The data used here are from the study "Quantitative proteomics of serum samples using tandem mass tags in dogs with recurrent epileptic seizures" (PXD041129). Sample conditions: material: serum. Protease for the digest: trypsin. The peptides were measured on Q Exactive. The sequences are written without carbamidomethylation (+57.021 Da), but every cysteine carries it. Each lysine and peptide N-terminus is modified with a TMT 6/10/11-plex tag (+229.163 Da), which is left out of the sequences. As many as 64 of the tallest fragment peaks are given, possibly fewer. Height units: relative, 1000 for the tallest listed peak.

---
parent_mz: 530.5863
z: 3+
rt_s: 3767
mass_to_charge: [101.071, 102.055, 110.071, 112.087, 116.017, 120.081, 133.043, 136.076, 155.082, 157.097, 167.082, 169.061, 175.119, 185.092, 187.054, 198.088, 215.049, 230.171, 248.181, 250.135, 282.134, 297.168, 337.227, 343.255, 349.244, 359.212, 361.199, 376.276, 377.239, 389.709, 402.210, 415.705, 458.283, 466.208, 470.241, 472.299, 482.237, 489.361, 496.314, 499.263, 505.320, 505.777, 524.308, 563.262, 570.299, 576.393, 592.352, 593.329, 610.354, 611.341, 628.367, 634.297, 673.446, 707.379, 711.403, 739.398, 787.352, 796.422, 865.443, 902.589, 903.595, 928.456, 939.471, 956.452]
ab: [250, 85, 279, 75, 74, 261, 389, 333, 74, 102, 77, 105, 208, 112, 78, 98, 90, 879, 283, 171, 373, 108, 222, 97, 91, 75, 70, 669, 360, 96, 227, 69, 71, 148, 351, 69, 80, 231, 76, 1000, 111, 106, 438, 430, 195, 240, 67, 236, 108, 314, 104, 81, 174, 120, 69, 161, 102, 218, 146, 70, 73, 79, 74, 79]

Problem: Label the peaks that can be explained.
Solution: 175.12 = y1; 466.21 = y4; 563.26 = y5; 282.13 = y5(2+); 634.30 = y6; 377.24 = b1; 524.31 = b2; 611.34 = b3; 739.40 = b4; 796.42 = b5; 956.45 = b6; 402.21 = y4-CH4SO; 499.26 = y5-CH4SO; 250.14 = y5-CH4SO(2+); 570.30 = y6-CH4SO; 787.35 = y8-CH4SO; 593.33 = b3-H2O; 349.24 = a1; 496.31 = a2; 711.40 = a4; 928.46 = a6; 101.07 = imm Q; 112.09 = imm R-NH3; 120.08 = imm F; 133.04 = imm C(cam); 230.17 = tag ion

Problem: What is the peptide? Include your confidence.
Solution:
#1 FFSQGCAPGSM[Oxidation]R - 0.99

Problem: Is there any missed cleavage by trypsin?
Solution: There are none.